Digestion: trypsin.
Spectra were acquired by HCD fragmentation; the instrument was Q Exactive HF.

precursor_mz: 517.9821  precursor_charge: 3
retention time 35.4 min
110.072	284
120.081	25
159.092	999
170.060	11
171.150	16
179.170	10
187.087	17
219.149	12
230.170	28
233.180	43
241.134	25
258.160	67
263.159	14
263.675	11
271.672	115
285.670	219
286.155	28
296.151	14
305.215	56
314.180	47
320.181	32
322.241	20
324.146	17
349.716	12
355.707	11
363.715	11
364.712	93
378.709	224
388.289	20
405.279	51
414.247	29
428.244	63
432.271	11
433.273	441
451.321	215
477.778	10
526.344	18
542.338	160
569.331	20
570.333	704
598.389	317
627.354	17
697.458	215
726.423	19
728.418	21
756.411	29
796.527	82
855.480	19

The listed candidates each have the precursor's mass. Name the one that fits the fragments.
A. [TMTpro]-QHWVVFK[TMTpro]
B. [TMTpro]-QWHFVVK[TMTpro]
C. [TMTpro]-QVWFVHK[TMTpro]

[TMTpro]-QHWVVFK[TMTpro], listed as A. Matched b and y ions: 12 for A, 5 for B and 2 for C.

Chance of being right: 99%
Labelled peaks:
m/z 451.32: y1
m/z 598.39: y2
m/z 697.46: y3
m/z 796.53: y4
m/z 433.27: b1
m/z 570.33: b2
m/z 285.67: b2²⁺
m/z 756.41: b3
m/z 378.71: b3²⁺
m/z 855.48: b4
m/z 428.24: b4²⁺
m/z 477.78: b5²⁺
m/z 405.28: a1
m/z 542.34: a2
m/z 728.42: a3
m/z 258.16: internal WV-CO
m/z 286.16: internal WV
m/z 296.15: internal HW-CO
m/z 324.15: internal HW
m/z 110.07: immonium H
m/z 120.08: immonium F
m/z 159.09: immonium W
m/z 305.22: whole tag